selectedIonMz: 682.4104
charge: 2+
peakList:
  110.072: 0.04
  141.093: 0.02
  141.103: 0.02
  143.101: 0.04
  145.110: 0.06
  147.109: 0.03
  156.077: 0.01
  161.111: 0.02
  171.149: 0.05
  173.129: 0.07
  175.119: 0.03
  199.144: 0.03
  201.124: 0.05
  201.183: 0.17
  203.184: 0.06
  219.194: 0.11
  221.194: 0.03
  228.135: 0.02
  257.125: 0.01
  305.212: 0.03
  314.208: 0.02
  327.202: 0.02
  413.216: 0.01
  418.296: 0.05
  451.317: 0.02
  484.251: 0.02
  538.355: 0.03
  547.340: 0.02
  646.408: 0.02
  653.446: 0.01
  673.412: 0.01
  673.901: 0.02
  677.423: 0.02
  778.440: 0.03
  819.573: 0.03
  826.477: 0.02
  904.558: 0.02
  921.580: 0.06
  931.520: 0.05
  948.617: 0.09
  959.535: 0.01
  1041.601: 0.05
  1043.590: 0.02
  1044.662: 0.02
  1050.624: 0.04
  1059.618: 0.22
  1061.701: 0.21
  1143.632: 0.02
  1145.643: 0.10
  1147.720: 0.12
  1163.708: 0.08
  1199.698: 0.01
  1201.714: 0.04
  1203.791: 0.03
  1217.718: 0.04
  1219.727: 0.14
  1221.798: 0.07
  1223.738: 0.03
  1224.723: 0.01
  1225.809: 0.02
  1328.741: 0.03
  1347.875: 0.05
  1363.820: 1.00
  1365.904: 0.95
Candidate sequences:
1. SILENLRSK(itraq8) - fair
Peak assignments:
- 1363.82: prec
- 1163.71: y7
- 173.13: a2
- 921.58: y5
- 201.12: b2
- 1050.62: y6
- 305.21: cleaved tag
- 538.36: y2
- 826.48: b7
- 451.32: y1
- 314.21: b3
- 677.42: y3-NH3
- 673.90: prec-NH3 2+
- 904.56: y5-NH3
- 673.41: prec-H2O 2+

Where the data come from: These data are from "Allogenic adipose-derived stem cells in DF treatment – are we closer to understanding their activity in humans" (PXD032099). The material is from Homo sapiens. Wound scrapings lysed, sonicated, methanol/chloroform precipitated, LysC/trypsin digested, iTRAQ 8-plex labelled in three sets, high-pH prefractionated, nanoUPLC reversed-phase LC-MS/MS on Q Exactive Orbitrap (HCD); MaxQuant search. Sample details: material: wound scraping; clinical group: neuropathic diabetic foot ulcer. Enzyme used for proteolysis: trypsin. Source instrument: Q Exactive. Multiply charged fragments may be listed at their singly charged m/z, since the data were charge-deconvoluted.